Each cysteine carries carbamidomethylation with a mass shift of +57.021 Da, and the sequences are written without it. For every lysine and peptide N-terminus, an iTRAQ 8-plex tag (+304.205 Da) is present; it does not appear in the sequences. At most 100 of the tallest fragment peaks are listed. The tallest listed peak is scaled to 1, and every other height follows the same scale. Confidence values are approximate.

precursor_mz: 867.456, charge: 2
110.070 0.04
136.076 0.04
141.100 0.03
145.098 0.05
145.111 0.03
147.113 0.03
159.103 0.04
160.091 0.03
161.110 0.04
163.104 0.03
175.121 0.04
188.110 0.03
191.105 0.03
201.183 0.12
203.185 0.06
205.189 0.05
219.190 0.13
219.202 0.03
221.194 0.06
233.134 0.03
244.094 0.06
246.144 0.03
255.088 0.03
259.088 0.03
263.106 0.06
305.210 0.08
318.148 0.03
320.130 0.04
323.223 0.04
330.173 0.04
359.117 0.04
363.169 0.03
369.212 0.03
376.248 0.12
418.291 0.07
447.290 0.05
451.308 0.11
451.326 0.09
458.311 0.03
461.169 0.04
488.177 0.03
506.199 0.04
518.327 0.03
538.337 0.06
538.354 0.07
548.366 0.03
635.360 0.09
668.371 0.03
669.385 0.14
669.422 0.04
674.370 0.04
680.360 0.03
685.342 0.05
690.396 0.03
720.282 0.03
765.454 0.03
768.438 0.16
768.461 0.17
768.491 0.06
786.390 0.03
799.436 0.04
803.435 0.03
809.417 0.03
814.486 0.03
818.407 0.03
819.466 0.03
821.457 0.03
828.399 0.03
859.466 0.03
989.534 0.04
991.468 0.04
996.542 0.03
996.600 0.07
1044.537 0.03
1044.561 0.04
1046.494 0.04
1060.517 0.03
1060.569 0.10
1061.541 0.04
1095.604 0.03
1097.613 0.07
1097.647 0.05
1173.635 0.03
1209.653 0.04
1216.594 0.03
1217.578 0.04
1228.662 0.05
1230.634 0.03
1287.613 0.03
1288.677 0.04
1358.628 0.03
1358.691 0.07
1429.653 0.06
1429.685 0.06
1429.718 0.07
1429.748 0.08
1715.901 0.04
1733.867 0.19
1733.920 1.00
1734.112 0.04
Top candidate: AAAGDQLEIWAER
Confidence: good, 90%
PTMs: only the fixed ones
Matched intensity: 27%
Precursor neutral mass: 1732.897 Da
Interpreted peaks: 175.121 (y(1)), 376.248 (b(1)), 447.290 (b(2)), 518.327 (b(3)), 674.370 (y(5)), 786.390 (y(6)-NH3), 1044.537 (y(8)), 1060.569 (b(8)), 1173.635 (b(9)), 1216.594 (y(10)), 1287.613 (y(11)), 1358.691 (y(12)), 1733.920 (parent)

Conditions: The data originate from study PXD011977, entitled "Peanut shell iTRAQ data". Source organism: Arachis hypogaea. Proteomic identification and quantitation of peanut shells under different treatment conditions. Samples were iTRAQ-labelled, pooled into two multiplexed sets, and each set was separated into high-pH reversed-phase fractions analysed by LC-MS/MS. Sample details: run type: fraction series; material: shell; extract: high-pH reversed-phase peptide fraction; itraq channels: mixed treatment conditions. Digestion protease: trypsin. Note that the instrument was TripleTOF 5600.